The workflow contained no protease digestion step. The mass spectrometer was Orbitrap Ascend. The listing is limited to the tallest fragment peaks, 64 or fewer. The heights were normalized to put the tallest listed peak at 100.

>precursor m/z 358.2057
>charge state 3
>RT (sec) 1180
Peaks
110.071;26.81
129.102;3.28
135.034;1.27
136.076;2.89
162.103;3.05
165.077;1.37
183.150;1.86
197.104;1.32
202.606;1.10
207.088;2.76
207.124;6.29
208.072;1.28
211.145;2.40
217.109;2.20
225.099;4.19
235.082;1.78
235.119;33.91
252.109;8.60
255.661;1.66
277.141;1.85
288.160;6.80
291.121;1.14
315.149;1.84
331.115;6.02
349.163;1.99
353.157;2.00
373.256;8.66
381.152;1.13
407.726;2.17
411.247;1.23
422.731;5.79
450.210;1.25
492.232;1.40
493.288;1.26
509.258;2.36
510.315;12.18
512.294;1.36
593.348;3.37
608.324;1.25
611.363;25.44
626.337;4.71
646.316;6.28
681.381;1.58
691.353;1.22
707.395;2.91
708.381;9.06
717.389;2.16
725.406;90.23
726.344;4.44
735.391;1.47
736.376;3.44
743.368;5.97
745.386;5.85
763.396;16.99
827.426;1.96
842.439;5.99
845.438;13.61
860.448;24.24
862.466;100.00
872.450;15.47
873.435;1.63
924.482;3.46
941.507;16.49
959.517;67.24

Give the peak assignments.
110.071 -> immonium H, 183.150 -> a(2), 207.124 -> int PH-CO, 211.145 -> b(2), 235.119 -> int PH, 252.109 -> int HN, 255.661 -> y(4)++, 288.160 -> y(7)+++, 349.163 -> int PHN, 353.157 -> int HNT, 373.256 -> y(3), 422.731 -> y(7)-H2O++, 450.210 -> int PHNT, 493.288 -> y(4)-NH3, 509.258 -> int NTHR, 510.315 -> y(4), 593.348 -> y(5)-H2O, 611.363 -> y(5), 707.395 -> y(6)-H2O, 708.381 -> y(6)-NH3, 725.406 -> y(6), 743.368 -> int PHNTHR, 845.438 -> y(7)-NH3, 862.466 -> y(7), 941.507 -> y(8)-H2O, 959.517 -> y(8)

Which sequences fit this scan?
LPHNTHRVV (high, 99%)